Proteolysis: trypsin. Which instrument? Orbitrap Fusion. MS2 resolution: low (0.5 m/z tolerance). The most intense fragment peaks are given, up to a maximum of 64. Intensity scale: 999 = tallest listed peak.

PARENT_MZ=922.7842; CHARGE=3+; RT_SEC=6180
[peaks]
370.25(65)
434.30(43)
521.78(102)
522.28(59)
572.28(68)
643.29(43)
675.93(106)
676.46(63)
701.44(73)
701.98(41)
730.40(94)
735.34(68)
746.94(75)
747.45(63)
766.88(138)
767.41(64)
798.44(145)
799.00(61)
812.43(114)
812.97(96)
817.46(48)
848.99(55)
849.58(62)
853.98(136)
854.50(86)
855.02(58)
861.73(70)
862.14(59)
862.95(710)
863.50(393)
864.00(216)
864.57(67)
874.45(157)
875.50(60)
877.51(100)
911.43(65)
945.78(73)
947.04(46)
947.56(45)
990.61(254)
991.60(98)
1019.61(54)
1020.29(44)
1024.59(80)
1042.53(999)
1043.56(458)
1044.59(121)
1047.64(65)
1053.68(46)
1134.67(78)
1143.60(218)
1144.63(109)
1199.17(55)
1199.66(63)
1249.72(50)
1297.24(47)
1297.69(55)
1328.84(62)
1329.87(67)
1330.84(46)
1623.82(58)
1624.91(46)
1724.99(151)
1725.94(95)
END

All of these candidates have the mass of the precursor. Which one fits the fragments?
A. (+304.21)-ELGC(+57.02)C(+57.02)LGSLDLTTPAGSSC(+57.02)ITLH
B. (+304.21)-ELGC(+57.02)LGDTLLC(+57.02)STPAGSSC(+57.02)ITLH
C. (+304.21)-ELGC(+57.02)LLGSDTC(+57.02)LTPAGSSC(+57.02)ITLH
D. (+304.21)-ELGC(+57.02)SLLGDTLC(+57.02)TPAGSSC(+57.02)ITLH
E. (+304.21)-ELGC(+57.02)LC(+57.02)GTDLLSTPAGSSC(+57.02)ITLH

C, (+304.21)-ELGC(+57.02)LLGSDTC(+57.02)LTPAGSSC(+57.02)ITLH.

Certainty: near certain
Explained peaks: 370.25 = y3; 434.30 = b1; 521.78 = y10++; 572.28 = y11++; 643.29 = y5; 675.93 = b10++; 730.40 = y6; 746.94 = b11-H2O++; 812.43 = b12++; 817.46 = y7; 853.98 = b13-H2O++; 862.95 = b13++; 874.45 = y8; 875.50 = y8 iso1; 877.51 = b5; 911.43 = b14++; 945.78 = y18++; 947.04 = b15++; 990.61 = b6; 991.60 = b6 iso1; 1024.59 = y10-H2O; 1042.53 = y10; 1043.56 = y10 iso1; 1047.64 = b7; 1053.68 = b18-H2O++; 1134.67 = b8; 1143.60 = y11; 1144.63 = y11 iso1; 1199.17 = b20++; 1249.72 = b9; 1297.24 = b22-H2O++; 1623.82 = b12; 1624.91 = b12 iso1; 1724.99 = b13; 1725.94 = b13 iso1